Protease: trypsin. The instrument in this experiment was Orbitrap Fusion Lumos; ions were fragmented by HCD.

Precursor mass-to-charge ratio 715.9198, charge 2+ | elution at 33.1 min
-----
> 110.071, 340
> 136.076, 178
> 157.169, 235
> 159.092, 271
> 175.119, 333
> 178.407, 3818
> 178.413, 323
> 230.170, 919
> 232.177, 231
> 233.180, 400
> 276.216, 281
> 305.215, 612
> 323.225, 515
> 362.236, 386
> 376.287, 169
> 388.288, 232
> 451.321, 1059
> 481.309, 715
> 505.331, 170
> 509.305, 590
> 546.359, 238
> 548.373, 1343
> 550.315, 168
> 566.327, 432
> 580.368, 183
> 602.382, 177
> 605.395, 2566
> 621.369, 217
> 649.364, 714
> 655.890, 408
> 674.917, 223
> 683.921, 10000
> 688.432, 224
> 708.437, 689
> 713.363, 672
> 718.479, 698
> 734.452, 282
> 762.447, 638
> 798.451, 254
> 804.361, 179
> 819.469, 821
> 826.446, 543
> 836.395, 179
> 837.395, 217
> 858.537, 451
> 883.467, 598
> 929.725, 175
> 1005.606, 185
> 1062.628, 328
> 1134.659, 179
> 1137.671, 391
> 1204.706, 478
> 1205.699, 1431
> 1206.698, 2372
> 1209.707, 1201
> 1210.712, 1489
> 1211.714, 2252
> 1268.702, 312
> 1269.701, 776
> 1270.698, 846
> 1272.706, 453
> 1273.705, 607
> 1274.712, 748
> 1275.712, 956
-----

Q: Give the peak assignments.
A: 305.215 cleaved tag | 362.236 b1 | 451.321 y1 | 481.309 a2 | 509.305 b2 | 548.373 y2 | 566.327 b3 | 605.395 y3 | 649.364 b4-CH4SO | 683.921 precursor-CH4SO²⁺ | 713.363 b4 | 718.479 y4 | 762.447 b5-CH4SO | 798.451 a5 | 819.469 b6-CH4SO | 826.446 b5 | 858.537 y6-CH4SO | 883.467 b6 | 1005.606 y7-CH4SO

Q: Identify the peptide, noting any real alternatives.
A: (+304.21)-GFGM(+15.99)IGPK(+304.21) 0.99

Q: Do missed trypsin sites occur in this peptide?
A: It has none.

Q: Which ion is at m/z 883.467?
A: m/z 883.467 corresponds to b6, i.e. the first 6 residues (GFGMIG), charge 1+.

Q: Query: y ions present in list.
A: y1, y2, y3 and y4.

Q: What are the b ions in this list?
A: b1, b2, b3, b4, b5 and b6.